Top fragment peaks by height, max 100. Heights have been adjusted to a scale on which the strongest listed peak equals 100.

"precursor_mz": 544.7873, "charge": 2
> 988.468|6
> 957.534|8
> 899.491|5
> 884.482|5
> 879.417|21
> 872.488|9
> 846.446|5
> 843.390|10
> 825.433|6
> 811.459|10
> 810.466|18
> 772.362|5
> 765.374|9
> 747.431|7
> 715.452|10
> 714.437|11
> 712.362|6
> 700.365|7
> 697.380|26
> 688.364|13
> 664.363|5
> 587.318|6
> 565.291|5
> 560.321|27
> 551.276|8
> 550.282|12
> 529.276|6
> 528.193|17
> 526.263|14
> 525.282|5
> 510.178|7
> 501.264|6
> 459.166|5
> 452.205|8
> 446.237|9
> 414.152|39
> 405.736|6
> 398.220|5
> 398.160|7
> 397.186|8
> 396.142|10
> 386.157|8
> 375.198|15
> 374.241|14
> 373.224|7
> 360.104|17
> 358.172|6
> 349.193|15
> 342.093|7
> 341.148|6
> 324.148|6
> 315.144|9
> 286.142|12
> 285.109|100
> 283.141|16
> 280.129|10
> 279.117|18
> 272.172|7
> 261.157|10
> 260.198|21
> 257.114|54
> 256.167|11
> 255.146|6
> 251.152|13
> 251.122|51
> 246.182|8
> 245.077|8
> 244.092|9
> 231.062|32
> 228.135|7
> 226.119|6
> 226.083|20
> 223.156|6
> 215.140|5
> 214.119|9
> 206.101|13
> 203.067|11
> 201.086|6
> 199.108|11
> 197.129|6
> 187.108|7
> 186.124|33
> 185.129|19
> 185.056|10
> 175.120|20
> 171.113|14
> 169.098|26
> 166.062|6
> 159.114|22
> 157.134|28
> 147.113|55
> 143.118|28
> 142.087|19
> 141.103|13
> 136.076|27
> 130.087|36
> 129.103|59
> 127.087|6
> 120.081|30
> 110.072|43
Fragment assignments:
147.113: y1
246.182: y2
374.241: y4
560.321: y5
697.380: y6
349.193: y6^2+
810.466: y7
405.736: y7^2+
957.534: y8
279.117: b2
358.172: b5^2+
772.362: b6
129.103: y1-H2O
130.087: y1-NH3
251.122: a2
228.135: GAV internal
315.144: WGA internal
398.220: FLH internal
452.205: HWGA internal
110.072: imm. H
120.081: imm. F
Call: MFLHWGAVK (99%)
Molecular formula: C53H77N13O10S
Theoretical neutral mass: 1087.5637 Da
Explained intensity: 30%
Backbone bonds with an ion: 8 of 8
Stretches of unproven order: none

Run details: The protein sample was treated with trypsin for digestion. The data were collected using HCD fragmentation.